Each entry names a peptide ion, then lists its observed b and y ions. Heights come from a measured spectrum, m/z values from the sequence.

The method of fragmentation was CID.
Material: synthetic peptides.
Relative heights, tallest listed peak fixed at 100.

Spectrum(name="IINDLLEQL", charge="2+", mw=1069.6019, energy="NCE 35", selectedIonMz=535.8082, peakList=[(682.413, 100, "b6"), (389.203, 73, "y3"), (939.515, 54, "b8"), (569.329, 49, "b5"), (456.245, 48, "b4"), (502.287, 38, "y4"), (811.456, 24, "b7"), (260.160, 23, "y2"), (730.398, 13, "y6"), (341.218, 7, "b3"), (615.371, 4, "y5"), (844.441, 4, "y7"), (227.175, 3, "b2"), (957.525, 3, "y8")])

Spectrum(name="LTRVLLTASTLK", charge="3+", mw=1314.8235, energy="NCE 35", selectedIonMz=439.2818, peakList=[(620.361, 100, "y6"), (310.684, 52, "y6++"), (519.314, 52, "y5"), (348.742, 44, "b6++"), (583.393, 41, "b5"), (696.477, 37, "b6"), (448.277, 33, "y4"), (367.226, 22, "y7++"), (292.200, 19, "b5++"), (399.266, 19, "b7++"), (733.445, 19, "y7"), (551.353, 15, "y10++"), (601.877, 15, "y11++"), (470.309, 11, "b4"), (361.245, 7, "y3"), (585.366, 7, "b11++"), (215.139, 4, "b2"), (260.197, 4, "y2"), (371.240, 4, "b3"), (423.768, 4, "y8++"), (434.784, 4, "b8++")])

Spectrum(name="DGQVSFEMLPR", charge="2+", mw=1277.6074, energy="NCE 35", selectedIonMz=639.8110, peakList=[(879.439, 100, "y7"), (1007.450, 89, "b9"), (272.172, 73, "y2"), (978.508, 40, "y8"), (385.256, 36, "y3"), (792.407, 35, "y6"), (301.114, 28, "b3"), (400.183, 25, "b4"), (894.366, 25, "b8"), (516.296, 18, "y4"), (763.326, 12, "b7"), (487.215, 11, "b5"), (645.339, 10, "y5"), (553.787, 6, "y9++"), (582.298, 2, "y10++"), (1104.503, 2, "b10")])

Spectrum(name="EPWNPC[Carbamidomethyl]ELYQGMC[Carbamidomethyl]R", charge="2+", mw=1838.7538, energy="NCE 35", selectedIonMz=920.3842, peakList=[(1313.544, 100, "y10"), (814.333, 61, "y6"), (523.212, 47, "y4"), (651.270, 39, "y5"), (714.297, 29, "y11++"), (927.418, 28, "y7"), (807.337, 23, "y12++"), (657.275, 22, "y10++"), (1056.460, 17, "y8"), (1427.586, 11, "y11"), (335.150, 10, "y2"), (1216.491, 9, "y9"), (464.212, 7, "y7++"), (466.190, 7, "y3"), (855.863, 6, "y13++"), (1026.435, 5, "b8"), (527.225, 4, "b4"), (1189.498, 3, "b9"), (624.278, 2, "b5"), (784.308, 2, "b6"), (1317.557, 2, "b10")])

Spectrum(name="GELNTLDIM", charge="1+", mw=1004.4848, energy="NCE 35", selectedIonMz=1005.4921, peakList=[(856.441, 100, "b8"), (743.357, 17, "b7"), (628.330, 8, "b6"), (819.428, 3, "y7"), (515.246, 2, "b5"), (592.301, 2, "y5"), (706.344, 2, "y6")])

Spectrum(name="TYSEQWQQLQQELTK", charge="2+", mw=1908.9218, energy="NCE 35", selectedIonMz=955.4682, peakList=[(1115.605, 100, "y9"), (987.547, 92, "y8"), (1301.685, 88, "y10"), (823.413, 83, "y13++"), (746.404, 82, "y6"), (859.488, 75, "y7"), (618.346, 61, "y5"), (1164.532, 43, "b9"), (795.331, 34, "b6"), (490.287, 33, "y4"), (1292.591, 33, "b10"), (923.389, 28, "b7"), (1429.743, 28, "y11"), (1051.448, 26, "b8"), (1420.649, 23, "b11"), (904.944, 22, "y14++"), (1662.776, 22, "b13"), (1549.692, 19, "b12"), (361.245, 17, "y3"), (609.251, 17, "b5"), (715.375, 15, "y11++"), (1645.818, 15, "y13"), (1763.823, 15, "b14"), (779.897, 10, "y12++"), (481.193, 5, "b4"), (1558.786, 5, "y12"), (352.150, 1, "b3")])

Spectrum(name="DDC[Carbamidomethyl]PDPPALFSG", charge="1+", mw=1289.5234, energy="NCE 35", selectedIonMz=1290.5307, peakList=[(688.366, 100, "y7"), (1128.467, 93, "b10"), (981.398, 84, "b9"), (1215.499, 39, "b11"), (900.446, 29, "y9"), (868.314, 24, "b8"), (1060.477, 21, "y10"), (494.261, 5, "y5"), (591.314, 5, "y6"), (803.393, 3, "y8"), (1175.504, 1, "y11")])

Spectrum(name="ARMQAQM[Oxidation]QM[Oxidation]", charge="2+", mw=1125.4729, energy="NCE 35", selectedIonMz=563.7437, peakList=[(961.434, 100, "b8"), (441.147, 92, "y3"), (833.376, 92, "b7"), (481.221, 55, "b8++"), (899.342, 37, "y7"), (294.112, 34, "y2"), (166.053, 29, "y1"), (487.245, 26, "b4"), (417.191, 24, "b7++"), (686.340, 24, "b6"), (640.243, 13, "y5"), (228.146, 11, "b2"), (528.225, 11, "y8++"), (359.186, 5, "b3"), (558.282, 5, "b5"), (768.302, 5, "y6")])

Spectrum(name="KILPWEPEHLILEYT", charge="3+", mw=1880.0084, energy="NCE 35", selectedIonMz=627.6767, peakList=[(799.951, 100, "b13++"), (881.482, 75, "b14++"), (735.429, 18, "b12++"), (678.887, 14, "b11++"), (283.129, 9, "y2"), (767.445, 5, "b6"), (355.270, 3, "b3"), (525.255, 3, "y4"), (565.803, 3, "b9++"), (412.171, 2, "y3"), (763.880, 2, "y12++"), (497.274, 1, "b8++"), (557.793, 1, "y9++")])

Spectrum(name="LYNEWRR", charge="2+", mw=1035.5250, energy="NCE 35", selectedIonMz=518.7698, peakList=[(862.421, 100, "b6"), (462.228, 86, "y6++"), (175.119, 64, "y1"), (380.696, 58, "y5++"), (277.155, 36, "b2"), (760.385, 28, "y5"), (391.198, 22, "b3"), (706.320, 18, "b5"), (323.675, 12, "y4++"), (646.342, 12, "y4"), (431.714, 8, "b6++"), (331.220, 6, "y2"), (923.448, 2, "y6")])

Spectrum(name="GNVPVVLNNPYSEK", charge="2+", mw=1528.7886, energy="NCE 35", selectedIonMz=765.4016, peakList=[(630.335, 100, "y11++"), (1259.663, 24, "y11"), (964.473, 17, "y8"), (851.389, 15, "y7"), (679.414, 14, "b7"), (1063.542, 12, "y9"), (566.330, 6, "b6"), (737.346, 6, "y6"), (623.304, 5, "y5"), (271.140, 3, "b3"), (467.261, 3, "b5"), (363.187, 2, "y3"), (793.457, 2, "b8"), (907.500, 2, "b9"), (1162.610, 2, "y10"), (1167.616, 2, "b11"), (1383.690, 2, "b13")])

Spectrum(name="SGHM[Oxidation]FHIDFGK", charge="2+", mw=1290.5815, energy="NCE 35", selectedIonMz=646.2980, peakList=[(574.271, 100, "y9++"), (941.393, 75, "b8"), (351.203, 62, "y3"), (863.441, 33, "y7"), (466.230, 27, "y4"), (1010.476, 27, "y8"), (826.366, 25, "b7"), (716.373, 22, "y6"), (579.314, 20, "y5"), (1088.462, 19, "b9"), (576.224, 14, "b5"), (713.282, 14, "b6"), (573.245, 11, "b10++"), (282.120, 10, "b3"), (602.782, 10, "y10++"), (429.155, 9, "b4"), (544.735, 8, "b9++"), (1145.483, 8, "b10"), (204.134, 7, "y2"), (471.200, 4, "b8++"), (505.742, 4, "y8++"), (357.145, 2, "b6++"), (358.690, 2, "y6++"), (432.224, 1, "y7++")])

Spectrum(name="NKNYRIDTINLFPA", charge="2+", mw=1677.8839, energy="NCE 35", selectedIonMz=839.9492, peakList=[(746.899, 100, "b12++"), (1492.791, 19, "b12"), (795.425, 15, "b13++"), (673.365, 13, "b11++"), (1118.595, 8, "b9"), (904.464, 5, "b7"), (1345.722, 5, "b11"), (616.823, 4, "b10++"), (782.928, 4, "y13++"), (789.437, 4, "b6"), (334.176, 3, "y3"), (775.435, 3, "y7"), (580.327, 2, "y10++"), (674.387, 2, "y6"), (676.353, 2, "b5"), (718.880, 2, "y12++"), (1003.546, 2, "y9"), (1005.511, 2, "b8"), (1232.638, 1, "b10"), (1436.753, 1, "y12")])